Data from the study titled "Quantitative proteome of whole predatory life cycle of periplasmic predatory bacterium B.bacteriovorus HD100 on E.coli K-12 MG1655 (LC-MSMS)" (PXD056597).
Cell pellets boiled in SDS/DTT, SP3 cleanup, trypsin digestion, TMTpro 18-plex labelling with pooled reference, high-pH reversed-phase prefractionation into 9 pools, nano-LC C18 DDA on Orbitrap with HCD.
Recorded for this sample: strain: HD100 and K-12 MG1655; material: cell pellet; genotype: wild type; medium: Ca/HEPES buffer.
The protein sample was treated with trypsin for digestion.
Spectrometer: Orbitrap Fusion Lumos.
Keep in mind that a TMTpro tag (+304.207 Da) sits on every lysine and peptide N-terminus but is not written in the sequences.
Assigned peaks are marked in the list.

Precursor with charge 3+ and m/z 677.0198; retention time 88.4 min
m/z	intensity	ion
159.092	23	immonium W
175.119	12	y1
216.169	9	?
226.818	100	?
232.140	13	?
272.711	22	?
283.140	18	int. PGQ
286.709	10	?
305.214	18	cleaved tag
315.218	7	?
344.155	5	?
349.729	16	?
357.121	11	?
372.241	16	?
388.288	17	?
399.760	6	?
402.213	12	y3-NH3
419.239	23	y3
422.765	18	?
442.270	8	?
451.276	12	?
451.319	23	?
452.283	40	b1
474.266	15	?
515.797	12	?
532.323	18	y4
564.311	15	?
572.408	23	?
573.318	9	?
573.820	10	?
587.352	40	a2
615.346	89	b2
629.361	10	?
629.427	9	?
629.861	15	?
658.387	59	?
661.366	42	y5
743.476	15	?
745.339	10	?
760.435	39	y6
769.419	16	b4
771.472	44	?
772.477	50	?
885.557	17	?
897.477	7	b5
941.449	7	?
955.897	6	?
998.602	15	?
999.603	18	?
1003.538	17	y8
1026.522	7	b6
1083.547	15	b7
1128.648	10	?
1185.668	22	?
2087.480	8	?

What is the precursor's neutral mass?
2028.038 Da; that is (m/z − 1.00728) times 3.

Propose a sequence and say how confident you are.
#1 FYPGQEGWVELPFR | 0.99

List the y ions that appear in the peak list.
y1, y3, y4, y5, y6 and y8.

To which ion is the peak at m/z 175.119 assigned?
The peak at m/z 175.119 comes from y1, that is, the last residue (R), charge 1+.

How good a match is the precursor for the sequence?
The error is -2.7 ppm, given a calculated m/z of 677.0216.